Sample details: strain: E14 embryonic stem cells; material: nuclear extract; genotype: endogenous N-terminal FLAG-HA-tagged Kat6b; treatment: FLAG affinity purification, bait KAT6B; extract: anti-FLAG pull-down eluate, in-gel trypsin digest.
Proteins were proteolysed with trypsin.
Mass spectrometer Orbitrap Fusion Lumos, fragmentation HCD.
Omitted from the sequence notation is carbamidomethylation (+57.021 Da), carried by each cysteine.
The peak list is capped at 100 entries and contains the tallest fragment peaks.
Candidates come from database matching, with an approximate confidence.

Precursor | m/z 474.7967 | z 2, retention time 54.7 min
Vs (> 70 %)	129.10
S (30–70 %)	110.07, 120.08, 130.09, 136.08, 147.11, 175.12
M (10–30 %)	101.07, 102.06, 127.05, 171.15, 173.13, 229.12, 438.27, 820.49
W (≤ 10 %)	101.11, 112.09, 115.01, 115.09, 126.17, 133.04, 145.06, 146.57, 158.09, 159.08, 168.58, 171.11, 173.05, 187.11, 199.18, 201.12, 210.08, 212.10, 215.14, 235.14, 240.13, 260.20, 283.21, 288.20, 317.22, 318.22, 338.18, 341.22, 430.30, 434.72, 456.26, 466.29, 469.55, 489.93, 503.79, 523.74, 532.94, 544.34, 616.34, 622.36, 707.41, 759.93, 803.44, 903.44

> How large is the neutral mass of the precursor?
Taking the proton mass 1.00728 off the m/z and then multiplying by 2 gives 947.579 Da.

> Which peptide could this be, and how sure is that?
KLYNLGLK [confident]

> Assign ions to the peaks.
147.11 (y1), 260.20 (y2), 317.22 (y3), 430.30 (y4), 544.34 (y5), 707.41 (y6), 820.49 (y7), 129.10 (y1-H2O), 130.09 (y1-NH3), 101.11 (a1), 466.29 (p-NH3^2), 136.08 (immonium Y)